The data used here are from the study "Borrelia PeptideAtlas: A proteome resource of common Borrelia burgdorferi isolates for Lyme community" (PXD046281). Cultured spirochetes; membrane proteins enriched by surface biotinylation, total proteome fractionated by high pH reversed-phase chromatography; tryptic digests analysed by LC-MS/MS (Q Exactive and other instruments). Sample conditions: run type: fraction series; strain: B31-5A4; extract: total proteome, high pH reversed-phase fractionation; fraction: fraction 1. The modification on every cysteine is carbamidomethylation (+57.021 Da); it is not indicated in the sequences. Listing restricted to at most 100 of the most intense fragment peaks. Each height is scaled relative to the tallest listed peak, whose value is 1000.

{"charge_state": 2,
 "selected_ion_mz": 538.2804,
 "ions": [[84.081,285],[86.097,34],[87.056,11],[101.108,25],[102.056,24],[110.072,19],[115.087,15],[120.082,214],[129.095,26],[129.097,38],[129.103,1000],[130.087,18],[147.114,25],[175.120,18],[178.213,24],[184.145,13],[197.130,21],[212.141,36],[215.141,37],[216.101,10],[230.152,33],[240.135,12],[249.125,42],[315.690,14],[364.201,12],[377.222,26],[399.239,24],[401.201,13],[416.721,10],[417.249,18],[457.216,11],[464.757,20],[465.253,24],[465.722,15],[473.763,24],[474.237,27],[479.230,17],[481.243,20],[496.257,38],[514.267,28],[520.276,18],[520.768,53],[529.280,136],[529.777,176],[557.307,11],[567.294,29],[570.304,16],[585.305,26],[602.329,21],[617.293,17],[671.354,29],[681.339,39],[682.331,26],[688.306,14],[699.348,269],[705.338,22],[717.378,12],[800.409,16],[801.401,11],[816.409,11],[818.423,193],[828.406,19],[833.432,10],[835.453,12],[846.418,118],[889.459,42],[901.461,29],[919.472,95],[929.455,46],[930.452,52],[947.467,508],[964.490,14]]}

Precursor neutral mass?
Mass (neutral) 1074.546 Da, computed as (m/z − 1.00728) × 2.

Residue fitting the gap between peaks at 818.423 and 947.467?
The residue mass of glutamate (E) is 129.043, which matches the gap of 129.044.

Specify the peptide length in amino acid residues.
The peptide is 10 residues long.

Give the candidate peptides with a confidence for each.
KETN[Deamidated]IGEGVK
Confidence: highly likely, 90%

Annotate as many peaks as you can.
y(1): 147.114
y(7): 717.378
y(8): 818.423
y(9): 947.467
b(9): 929.455
y(1)-H2O: 129.103
y(1)-NH3: 130.087
y(8)-H2O: 800.409
y(8)-NH3: 801.401
y(8)-NH3^2+: 401.201
y(9)-NH3: 930.452
y(9)-NH3^2+: 465.722
b(2)-H2O: 240.135
a(1): 101.108
a(2): 230.152
a(9): 901.461
parent-H2O^2+: 529.280
parent-NH3^2+: 529.777
immonium K-NH3: 84.081
immonium L/I: 86.097
immonium E: 102.056

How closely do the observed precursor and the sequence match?
m/z calculated: 538.2851. Resulting error: -8.8 ppm.